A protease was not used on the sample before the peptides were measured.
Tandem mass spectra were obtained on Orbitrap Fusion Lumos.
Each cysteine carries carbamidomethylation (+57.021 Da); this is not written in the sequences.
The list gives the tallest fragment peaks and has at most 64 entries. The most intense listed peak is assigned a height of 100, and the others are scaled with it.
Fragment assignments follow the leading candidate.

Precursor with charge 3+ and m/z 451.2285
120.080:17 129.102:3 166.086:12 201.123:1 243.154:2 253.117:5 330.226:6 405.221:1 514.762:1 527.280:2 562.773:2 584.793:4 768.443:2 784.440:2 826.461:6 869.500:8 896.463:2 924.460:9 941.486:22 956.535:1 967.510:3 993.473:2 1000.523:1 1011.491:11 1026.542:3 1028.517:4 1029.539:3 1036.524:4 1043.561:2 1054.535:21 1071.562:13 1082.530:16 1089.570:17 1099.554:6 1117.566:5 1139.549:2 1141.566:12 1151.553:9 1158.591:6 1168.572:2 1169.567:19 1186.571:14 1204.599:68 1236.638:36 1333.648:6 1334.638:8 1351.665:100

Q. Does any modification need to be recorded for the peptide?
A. None to report.

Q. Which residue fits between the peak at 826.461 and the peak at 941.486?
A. Gap: 115.025 | Match: aspartate (D) | Residue mass: 115.027

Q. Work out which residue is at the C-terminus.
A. F = phenylalanine.

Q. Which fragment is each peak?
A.
166.086: y1 +F
253.117: y2 +S
1236.638: y10
826.461: b6
941.486: b7 +D
1028.517: b8 +S
514.762: b8²⁺
1099.554: b9 +A
405.221: b6-NH3²⁺
924.460: b7-NH3
1011.491: b8-NH3
1082.530: b9-NH3
1168.572: b10-H2O
1169.567: b10-NH3
584.793: b10-H2O²⁺
201.123: a2
1000.523: a8
1071.562: a9
1351.665: p
120.080: imm(F)

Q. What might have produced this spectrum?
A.
- DLRRERDSASF (99%)

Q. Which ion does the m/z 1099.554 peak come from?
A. m/z 1099.554 represents b9, namely the first 9 residues (DLRRERDSA), charge 1+.

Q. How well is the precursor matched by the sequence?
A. Theory gives m/z 451.2286; the error is then -0.3 ppm.

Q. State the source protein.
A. Peroxisomal acyl-coenzyme A oxidase 1 (ACOX1, Q15067, Homo sapiens), residues 4 to 14.